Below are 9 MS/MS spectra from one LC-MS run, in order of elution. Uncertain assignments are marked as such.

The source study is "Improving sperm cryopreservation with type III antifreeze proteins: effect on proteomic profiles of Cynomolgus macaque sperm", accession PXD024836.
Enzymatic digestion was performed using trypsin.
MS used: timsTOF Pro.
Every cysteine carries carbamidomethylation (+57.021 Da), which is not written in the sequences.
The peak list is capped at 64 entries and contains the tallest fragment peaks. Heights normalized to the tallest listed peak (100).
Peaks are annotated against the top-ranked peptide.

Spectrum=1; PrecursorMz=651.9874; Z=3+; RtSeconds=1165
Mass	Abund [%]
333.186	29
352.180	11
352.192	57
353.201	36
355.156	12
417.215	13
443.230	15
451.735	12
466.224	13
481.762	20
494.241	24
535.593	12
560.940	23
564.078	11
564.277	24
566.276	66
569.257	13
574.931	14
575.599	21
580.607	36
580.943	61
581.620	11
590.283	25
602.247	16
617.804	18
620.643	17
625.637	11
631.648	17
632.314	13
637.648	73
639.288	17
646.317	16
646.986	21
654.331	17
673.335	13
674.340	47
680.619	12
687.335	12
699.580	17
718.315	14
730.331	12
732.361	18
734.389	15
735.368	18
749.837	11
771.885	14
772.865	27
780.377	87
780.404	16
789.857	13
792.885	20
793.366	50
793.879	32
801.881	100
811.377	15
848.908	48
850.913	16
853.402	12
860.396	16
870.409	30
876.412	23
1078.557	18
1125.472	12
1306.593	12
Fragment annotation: 333.186 -> y2, 352.192 -> b3, 494.241 -> y7-NH3²⁺, 564.277 -> b5, 580.607 -> y14³⁺, 580.943 -> y14³⁺ 13C, 590.283 -> y4, 646.317 -> precursor-NH3³⁺, 674.340 -> b12-NH3²⁺, 687.335 -> y11-NH3²⁺, 734.389 -> b7, 792.885 -> y13-H2O²⁺, 793.366 -> y13-NH3²⁺, 801.881 -> y13²⁺, 811.377 -> b14²⁺, 870.409 -> y14²⁺, 876.412 -> y6, 1078.557 -> b10
Possible identities:
1) TLHPDLGTDKDK[+43.0058]EQWK (prob. 0.35)

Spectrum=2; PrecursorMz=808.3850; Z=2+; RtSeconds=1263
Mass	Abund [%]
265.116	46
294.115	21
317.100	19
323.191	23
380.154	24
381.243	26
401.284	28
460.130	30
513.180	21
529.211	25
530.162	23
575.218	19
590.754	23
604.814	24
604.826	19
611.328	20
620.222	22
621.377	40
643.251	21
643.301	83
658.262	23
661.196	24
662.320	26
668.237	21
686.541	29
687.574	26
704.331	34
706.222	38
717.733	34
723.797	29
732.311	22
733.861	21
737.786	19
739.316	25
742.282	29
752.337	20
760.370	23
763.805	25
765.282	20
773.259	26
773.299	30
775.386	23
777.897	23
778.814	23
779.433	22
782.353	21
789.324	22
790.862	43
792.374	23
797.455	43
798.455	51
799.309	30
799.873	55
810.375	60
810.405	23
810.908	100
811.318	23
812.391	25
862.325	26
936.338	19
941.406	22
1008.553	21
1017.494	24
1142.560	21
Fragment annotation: no assignments
Possible identities: unknown

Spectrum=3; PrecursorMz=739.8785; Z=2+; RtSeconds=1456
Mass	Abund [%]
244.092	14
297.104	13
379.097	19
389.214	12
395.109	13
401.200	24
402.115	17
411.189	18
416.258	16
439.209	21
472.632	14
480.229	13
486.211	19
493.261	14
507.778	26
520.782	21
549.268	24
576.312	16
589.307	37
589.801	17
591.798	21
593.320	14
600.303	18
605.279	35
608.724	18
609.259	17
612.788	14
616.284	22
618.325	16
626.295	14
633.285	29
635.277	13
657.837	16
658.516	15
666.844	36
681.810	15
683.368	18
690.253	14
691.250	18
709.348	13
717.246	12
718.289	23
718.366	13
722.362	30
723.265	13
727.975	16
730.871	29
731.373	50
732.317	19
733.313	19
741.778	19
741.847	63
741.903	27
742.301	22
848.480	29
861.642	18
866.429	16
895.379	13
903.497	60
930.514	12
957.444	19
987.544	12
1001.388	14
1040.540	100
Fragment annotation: 416.258 -> y3, 439.209 -> b4, 520.782 -> y9²⁺, 589.307 -> y10²⁺, 633.285 -> b6, 657.837 -> y12-NH3²⁺, 730.871 -> precursor-H2O²⁺, 731.373 -> precursor-NH3²⁺, 903.497 -> y8
Possible identities:
1) FPGHHGPVYALQR (prob. 0.65)

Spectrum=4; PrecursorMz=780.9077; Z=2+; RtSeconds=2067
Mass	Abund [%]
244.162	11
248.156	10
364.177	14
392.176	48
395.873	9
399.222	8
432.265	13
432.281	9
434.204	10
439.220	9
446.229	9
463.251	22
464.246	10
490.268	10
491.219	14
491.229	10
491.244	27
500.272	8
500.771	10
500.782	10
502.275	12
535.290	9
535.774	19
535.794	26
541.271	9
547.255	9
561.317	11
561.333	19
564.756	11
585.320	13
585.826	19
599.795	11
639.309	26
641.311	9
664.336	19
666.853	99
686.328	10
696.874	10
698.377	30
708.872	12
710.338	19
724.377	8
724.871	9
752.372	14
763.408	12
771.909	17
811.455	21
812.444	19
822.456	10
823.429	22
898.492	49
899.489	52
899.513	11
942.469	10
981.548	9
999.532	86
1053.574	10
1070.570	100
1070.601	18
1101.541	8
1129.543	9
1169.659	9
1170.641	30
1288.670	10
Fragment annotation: 248.156 -> y2, 364.177 -> a3, 392.176 -> b3, 432.281 -> y4, 463.251 -> a4, 491.244 -> b4, 500.272 -> y9²⁺, 500.771 -> y9²⁺ 13C, 535.794 -> y10²⁺, 561.317 -> y5, 585.320 -> y11²⁺, 585.826 -> y11²⁺ 13C, 666.853 -> y12²⁺, 698.377 -> y6, 724.377 -> y13²⁺, 771.909 -> precursor-H2O²⁺, 811.455 -> y7, 898.492 -> y8, 899.489 -> y8 13C, 999.532 -> y9, 1070.570 -> y10, 1101.541 -> a10, 1129.543 -> b10, 1169.659 -> y11
Possible identities:
1) LDYVATSIHEAITK (prob. 0.99)
Precursor error: -12.0 ppm
Explained intensity: 58%

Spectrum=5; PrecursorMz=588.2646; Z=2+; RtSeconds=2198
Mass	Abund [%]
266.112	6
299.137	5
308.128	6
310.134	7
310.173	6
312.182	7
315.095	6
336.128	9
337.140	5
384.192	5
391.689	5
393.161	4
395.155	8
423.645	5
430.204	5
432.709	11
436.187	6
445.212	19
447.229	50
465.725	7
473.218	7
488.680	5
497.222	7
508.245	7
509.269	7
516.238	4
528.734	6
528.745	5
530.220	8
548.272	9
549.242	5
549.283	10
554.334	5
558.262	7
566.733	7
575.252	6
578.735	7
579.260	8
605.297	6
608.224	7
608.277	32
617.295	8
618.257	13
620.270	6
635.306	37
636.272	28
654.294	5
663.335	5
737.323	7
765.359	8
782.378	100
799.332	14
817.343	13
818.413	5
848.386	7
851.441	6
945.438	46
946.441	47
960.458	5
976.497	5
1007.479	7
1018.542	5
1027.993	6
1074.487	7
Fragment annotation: 310.173 -> y2, 391.689 -> y6²⁺, 430.204 -> y3-NH3, 447.229 -> y3, 473.218 -> y7²⁺, 528.745 -> y8-H2O²⁺, 548.272 -> y4, 579.260 -> precursor-H2O²⁺, 617.295 -> y5-H2O, 635.306 -> y5, 765.359 -> y6-NH3, 782.378 -> y6, 945.438 -> y7, 946.441 -> y7 13C, 1074.487 -> y8
Possible identities:
1) TEYFSTHYK (prob. 0.99)
Precursor error: -12.6 ppm
Explained intensity: 47%

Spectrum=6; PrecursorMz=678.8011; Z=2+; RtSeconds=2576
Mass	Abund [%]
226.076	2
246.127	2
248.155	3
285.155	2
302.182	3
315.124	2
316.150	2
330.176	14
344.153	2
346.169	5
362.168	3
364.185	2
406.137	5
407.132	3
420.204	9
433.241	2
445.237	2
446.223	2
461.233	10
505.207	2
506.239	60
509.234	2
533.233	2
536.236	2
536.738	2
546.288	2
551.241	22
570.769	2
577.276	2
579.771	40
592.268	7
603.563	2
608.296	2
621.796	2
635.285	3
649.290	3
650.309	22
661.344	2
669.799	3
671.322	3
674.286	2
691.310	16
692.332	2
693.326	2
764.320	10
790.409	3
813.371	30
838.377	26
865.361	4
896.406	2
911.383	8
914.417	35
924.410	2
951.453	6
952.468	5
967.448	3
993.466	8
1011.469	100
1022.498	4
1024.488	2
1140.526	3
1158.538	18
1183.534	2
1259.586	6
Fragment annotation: 346.169 -> y6²⁺, 406.137 -> b4, 577.276 -> y5, 635.285 -> y11²⁺, 669.799 -> precursor-H2O²⁺, 674.286 -> y6-NH3, 691.310 -> y6, 838.377 -> y7, 911.383 -> b8, 951.453 -> y8, 1022.498 -> y9
Possible identities:
1) SSCALFNMVDGR (prob. 0.80)

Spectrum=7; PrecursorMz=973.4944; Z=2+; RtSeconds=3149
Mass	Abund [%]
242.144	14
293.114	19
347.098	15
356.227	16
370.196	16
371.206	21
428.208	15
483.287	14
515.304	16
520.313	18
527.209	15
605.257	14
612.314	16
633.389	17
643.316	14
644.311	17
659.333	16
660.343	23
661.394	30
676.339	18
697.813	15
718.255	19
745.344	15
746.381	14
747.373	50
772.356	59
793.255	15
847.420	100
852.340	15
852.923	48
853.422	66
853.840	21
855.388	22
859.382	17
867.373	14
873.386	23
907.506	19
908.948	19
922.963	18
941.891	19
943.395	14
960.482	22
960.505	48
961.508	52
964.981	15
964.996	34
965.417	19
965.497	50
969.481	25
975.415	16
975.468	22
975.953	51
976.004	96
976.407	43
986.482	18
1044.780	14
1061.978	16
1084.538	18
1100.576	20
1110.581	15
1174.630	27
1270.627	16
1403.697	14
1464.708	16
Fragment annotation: 242.144 -> b2, 428.208 -> int(ENLA), 483.287 -> b4, 643.316 -> b5, 659.333 -> y6, 772.356 -> b6, 847.420 -> y8, 852.923 -> y15²⁺, 853.422 -> y15²⁺ 13C, 855.388 -> b7-H2O, 960.505 -> y9, 961.508 -> y9 13C, 964.981 -> precursor-NH3²⁺, 986.482 -> b8, 1174.630 -> y11, 1270.627 -> b11-NH3
Possible identities:
1) IQQICETILTSGENLAR (prob. 0.85)
Precursor error: -10.1 ppm
Explained intensity: 34%

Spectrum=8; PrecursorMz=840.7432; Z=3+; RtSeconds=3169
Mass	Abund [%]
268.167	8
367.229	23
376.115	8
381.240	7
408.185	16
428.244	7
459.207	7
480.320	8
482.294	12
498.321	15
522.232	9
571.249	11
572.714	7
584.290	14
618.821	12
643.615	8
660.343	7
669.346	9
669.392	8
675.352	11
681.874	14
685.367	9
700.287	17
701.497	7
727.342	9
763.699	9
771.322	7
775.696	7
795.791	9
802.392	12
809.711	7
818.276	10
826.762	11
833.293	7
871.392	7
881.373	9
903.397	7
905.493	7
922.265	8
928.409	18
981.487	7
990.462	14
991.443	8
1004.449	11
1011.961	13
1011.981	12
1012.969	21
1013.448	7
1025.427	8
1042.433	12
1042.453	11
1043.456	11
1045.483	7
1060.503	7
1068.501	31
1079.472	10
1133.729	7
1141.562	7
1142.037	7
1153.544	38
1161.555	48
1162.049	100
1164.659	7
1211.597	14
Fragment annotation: 268.167 -> b3-H2O, 367.229 -> b4-H2O, 408.185 -> y3, 480.320 -> b5-H2O, 498.321 -> b5, 571.249 -> y4, 700.287 -> y5, 871.392 -> y6, 903.397 -> y14-NH3²⁺, 928.409 -> y7, 1011.961 -> y16²⁺, 1025.427 -> y8-NH3, 1042.453 -> y8, 1043.456 -> y8 13C, 1068.501 -> y17²⁺, 1161.555 -> y19²⁺, 1162.049 -> y19²⁺ 13C
Possible identities:
1) VVSVLTVTHQDWLNGK[+43.0058]EYTCK (prob. 0.40)

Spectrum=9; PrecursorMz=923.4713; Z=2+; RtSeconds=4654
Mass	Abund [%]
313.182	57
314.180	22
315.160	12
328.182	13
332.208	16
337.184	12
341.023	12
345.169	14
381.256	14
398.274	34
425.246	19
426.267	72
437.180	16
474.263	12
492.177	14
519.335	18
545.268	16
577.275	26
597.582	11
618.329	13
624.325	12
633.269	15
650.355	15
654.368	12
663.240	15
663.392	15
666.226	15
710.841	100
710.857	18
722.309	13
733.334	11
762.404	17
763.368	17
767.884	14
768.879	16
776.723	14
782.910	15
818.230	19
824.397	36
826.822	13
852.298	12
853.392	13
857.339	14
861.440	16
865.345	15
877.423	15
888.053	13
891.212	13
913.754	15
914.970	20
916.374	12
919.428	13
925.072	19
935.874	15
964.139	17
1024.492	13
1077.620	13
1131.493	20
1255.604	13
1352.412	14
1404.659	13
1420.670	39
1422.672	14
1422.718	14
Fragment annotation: 313.182 -> b3, 314.180 -> y3-NH3, 398.274 -> a4, 426.267 -> b4, 577.275 -> y5, 710.841 -> y13²⁺, 763.368 -> y7, 824.397 -> y15²⁺, 877.423 -> y8, 914.970 -> precursor-NH3²⁺, 1024.492 -> y9, 1420.670 -> y13
Possible identities:
1) VVNLPADLFNSVMN[+0.9840]VGR (prob. 0.80)